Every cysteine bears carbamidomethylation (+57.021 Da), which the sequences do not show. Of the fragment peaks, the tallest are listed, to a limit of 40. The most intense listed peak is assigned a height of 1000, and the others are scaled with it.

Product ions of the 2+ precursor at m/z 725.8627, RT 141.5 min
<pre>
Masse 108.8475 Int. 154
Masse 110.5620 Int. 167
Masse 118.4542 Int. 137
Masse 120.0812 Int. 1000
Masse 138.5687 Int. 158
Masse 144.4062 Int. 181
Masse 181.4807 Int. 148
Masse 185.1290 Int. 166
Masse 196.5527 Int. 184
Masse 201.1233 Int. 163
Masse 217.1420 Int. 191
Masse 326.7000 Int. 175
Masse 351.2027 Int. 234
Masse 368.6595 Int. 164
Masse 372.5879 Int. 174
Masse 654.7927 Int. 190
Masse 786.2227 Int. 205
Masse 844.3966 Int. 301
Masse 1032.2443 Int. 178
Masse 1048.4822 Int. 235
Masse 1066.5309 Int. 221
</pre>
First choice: LAFAGFCGYLFGK
Conf.: 90%
Alternatives: none close
Calculated monoisotopic mass: 1449.7115 Da
Precursor error: -0.4 ppm
Explained intensity: 41%
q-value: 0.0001
Measured neutral mass: 1449.711 Da
Fragment ions: immonium F 120.0812, y7 844.3966, y9 1048.4822, y3 351.2027, b2 185.1290

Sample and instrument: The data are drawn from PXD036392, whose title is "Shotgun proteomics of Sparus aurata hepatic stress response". Sample: Sparus aurata. Sample conditions: material: liver; trial: net handling; time: 45 days. Enzymatic digestion was performed using trypsin. Instrument = Q Exactive.